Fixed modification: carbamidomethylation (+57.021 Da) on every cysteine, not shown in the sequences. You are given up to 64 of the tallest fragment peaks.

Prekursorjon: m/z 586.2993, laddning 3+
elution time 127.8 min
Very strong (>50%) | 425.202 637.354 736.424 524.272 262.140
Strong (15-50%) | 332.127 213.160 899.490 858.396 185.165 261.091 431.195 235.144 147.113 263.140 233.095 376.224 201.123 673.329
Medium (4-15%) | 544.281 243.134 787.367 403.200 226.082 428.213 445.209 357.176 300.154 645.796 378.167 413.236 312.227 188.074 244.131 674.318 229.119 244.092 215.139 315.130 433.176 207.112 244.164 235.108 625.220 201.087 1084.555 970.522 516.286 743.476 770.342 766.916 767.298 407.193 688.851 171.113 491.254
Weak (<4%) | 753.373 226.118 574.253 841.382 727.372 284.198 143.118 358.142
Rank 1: MEAVLENAYVLVYDK, probability 99%
Modifications: none
Molecular formula: C80H125N17O25S
Monoisotopic mass: 1755.8753 Da
Mass error: +0.4 ppm
Explained intensity: 87%
Bonds covered: 12 of 14
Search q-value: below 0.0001
Protein: Chaperonin GroEL (groEL, Q6MRI1)
Species: Bdellovibrio bacteriovorus
Residues whose order the peaks leave open: M1-E2, E6-N7
Peaks accounted for: 425.202 -> y3 | 637.354 -> y5 | 736.424 -> y6 | 524.272 -> y4 | 262.140 -> y2 | 332.127 -> b3 | 213.160 -> internal VL | 899.490 -> y7 | 858.396 -> b8 | 185.165 -> internal VL-CO | 261.091 -> b2 | 431.195 -> b4 | 235.144 -> internal YV-CO | 147.113 -> y1 | 263.140 -> internal YV | 233.095 -> a2 | 376.224 -> internal YVL | 544.281 -> b5 | 243.134 -> internal LE | 787.367 -> b7 | 403.200 -> a4 | 226.082 -> internal EN-H2O | 428.213 -> internal LENA | 357.176 -> internal LEN | 300.154 -> internal EAV | 378.167 -> internal VYD | 413.236 -> internal EAVL | 312.227 -> internal VLV | 244.131 -> y2-H2O | 244.092 -> internal EN | 215.139 -> internal LE-CO | 315.130 -> internal ENA | 207.112 -> internal AY-CO | 235.108 -> internal AY | 201.087 -> internal EA | 970.522 -> y8 | 516.286 -> a5 | 770.342 -> b7-NH3 | 407.193 -> y3-H2O | 171.113 -> internal AV | 841.382 -> b8-NH3 | 284.198 -> internal AVL | 143.118 -> internal AV-CO

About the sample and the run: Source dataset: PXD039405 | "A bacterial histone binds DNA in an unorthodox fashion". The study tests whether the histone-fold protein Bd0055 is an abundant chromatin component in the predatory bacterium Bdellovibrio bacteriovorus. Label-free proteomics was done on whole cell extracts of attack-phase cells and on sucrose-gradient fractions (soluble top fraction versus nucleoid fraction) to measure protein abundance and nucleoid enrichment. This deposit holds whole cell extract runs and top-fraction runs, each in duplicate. Sample conditions: organism: Bdellovibrio bacteriovorus; material: cells; extract: whole cell extract; method: Q Exactive, HCD, 120 min gradient. Peptides were generated by digestion with trypsin. Acquired with HCD fragmentation.